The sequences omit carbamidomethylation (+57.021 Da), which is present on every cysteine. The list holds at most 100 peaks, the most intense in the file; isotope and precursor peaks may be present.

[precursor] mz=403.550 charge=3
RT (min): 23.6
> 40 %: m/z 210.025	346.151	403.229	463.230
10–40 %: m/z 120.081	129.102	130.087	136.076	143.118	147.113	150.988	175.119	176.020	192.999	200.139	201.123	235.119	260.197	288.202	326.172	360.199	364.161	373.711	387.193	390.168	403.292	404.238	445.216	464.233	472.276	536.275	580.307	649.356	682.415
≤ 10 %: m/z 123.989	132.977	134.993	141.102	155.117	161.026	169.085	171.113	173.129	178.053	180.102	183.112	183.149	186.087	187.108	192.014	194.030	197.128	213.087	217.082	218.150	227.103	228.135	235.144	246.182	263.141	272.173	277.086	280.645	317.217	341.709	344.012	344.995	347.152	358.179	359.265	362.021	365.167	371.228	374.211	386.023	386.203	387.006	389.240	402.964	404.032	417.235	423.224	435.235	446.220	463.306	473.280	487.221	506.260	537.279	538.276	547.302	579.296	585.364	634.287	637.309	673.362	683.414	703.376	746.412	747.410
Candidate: HPEVPLM(+15.99)EIK
Confidence in the match: 0.99
Mods: oxidation on M7
Matched intensity: 49%
Cleavages seen: 8 of 9
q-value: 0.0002
Precursor neutral mass: 1207.628 Da
Order taken from the database: H1-P2
Peak assignments:
463.230 → b4+
346.151 → b3-H2O+
536.275 → y4+
364.161 → b3+
235.119 → b2+
147.113 → y1+
472.276 → y4-CH4SO+
129.102 → y1-H2O+
464.233 → b4+ iso1
445.216 → b4-H2O+
260.197 → y2+
649.356 → y5+
390.168 → int(LM(+15.99)E)
130.087 → y1-NH3+
373.711 → y6++
682.415 → y6-CH4SO+
326.172 → int(PEV)
746.412 → y6+
585.364 → y5-CH4SO+
371.228 → y3-H2O+
347.152 → b3-H2O+ iso1
537.279 → y4+ iso1
435.235 → a4+
487.221 → int(PLM(+15.99)E)
747.410 → y6+ iso1
473.280 → y4-CH4SO+ iso1
673.362 → b6+
341.709 → y6-CH4SO++
389.240 → y3+
374.211 → y6++ iso1
365.167 → b3+ iso1
358.179 → int(PLM(+15.99))
280.645 → b5++
683.414 → y6-CH4SO+ iso1
423.224 → int(PEVP)
446.220 → b4-H2O+ iso1

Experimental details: Taxon: Arabidopsis thaliana. Cleavage enzyme: trypsin. Measured on Q Exactive (HCD).